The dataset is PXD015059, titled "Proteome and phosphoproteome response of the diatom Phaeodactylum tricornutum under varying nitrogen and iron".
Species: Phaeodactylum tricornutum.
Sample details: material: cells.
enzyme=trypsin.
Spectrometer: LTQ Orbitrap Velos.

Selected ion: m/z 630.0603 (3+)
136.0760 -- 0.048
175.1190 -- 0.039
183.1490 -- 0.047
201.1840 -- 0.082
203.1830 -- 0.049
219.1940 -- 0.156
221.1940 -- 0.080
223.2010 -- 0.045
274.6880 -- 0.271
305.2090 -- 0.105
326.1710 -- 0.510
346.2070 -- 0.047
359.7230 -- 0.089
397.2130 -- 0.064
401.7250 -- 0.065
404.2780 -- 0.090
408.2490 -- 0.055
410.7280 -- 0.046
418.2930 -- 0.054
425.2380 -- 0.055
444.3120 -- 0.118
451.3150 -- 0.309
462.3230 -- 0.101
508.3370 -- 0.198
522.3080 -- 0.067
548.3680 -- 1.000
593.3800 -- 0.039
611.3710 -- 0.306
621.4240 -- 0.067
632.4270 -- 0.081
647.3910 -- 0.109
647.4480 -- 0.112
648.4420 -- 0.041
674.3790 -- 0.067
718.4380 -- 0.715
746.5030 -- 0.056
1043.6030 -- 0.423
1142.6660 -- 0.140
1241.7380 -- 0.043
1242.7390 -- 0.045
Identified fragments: y1 at 451.3150, y2 at 548.3680, y2^2 at 274.6880, y4 at 746.5030, b1 at 404.2780, b4 at 647.3910, b5 at 718.4380, b8 at 1043.6030, b9 at 1142.6660, b10 at 1241.7380, internal PIN(deam) at 326.1710, internal PIN(deam)V at 425.2380, cleaved tag at 305.2090, b10 iso1 at 1242.7390
Shortlist:
1. (itraq8)-VGSVAPIN(deam)VVVPK(itraq8) (confidence 0.98)
Mods: an iTRAQ 8-plex tag on the N-terminus, deamidation on N8 and an iTRAQ 8-plex tag on K13 | Molecular formula: C73[13C]14H150N20[15N]2O23 | Explained intensity: 64% | Protein's organism: Phaeodactylum tricornutum | Stretches of unproven order: G2-V4, P6-N8